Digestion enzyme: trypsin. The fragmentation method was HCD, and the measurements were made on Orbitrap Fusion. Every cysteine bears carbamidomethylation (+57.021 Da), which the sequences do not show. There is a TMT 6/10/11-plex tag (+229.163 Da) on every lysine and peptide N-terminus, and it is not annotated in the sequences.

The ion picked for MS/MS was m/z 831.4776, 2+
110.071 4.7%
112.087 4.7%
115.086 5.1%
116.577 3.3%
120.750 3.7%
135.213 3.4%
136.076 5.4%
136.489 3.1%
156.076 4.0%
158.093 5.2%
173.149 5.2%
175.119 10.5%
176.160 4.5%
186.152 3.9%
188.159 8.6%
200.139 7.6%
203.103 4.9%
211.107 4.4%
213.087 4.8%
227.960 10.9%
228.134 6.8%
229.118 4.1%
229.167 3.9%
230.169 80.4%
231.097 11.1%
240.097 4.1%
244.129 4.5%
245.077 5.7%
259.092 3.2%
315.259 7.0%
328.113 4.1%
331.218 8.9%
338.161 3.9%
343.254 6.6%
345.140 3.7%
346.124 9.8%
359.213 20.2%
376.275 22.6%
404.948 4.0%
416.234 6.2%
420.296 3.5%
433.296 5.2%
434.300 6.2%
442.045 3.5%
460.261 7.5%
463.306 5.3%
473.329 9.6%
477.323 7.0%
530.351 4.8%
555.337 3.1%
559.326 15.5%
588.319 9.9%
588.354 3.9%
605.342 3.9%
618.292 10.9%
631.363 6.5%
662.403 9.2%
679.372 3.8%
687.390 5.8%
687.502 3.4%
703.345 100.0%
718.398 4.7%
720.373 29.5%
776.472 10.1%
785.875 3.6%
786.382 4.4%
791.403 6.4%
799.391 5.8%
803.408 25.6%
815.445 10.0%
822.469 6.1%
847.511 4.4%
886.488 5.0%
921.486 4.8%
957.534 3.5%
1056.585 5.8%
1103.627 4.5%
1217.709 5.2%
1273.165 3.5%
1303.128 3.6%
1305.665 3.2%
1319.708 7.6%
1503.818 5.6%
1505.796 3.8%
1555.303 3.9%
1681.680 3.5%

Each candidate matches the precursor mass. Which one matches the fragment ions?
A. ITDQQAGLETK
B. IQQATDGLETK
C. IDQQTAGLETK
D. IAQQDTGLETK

Option A.

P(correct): 99%
Annotated peaks:
| m/z | ion |
|---|---|
| 376.28 | y(1)+ |
| 477.32 | y(2)+ |
| 776.47 | y(5)+ |
| 847.51 | y(6)+ |
| 1103.63 | y(8)+ |
| 1319.71 | y(10)+ |
| 343.25 | b(1)+ |
| 559.33 | b(3)+ |
| 687.39 | b(4)+ |
| 815.45 | b(5)+ |
| 886.49 | b(6)+ |
| 1056.59 | b(8)+ |
| 588.35 | y(3)-H2O+ |
| 315.26 | a(1)+ |
| 822.47 | prec-H2O++ |
| 230.17 | cleaved tag |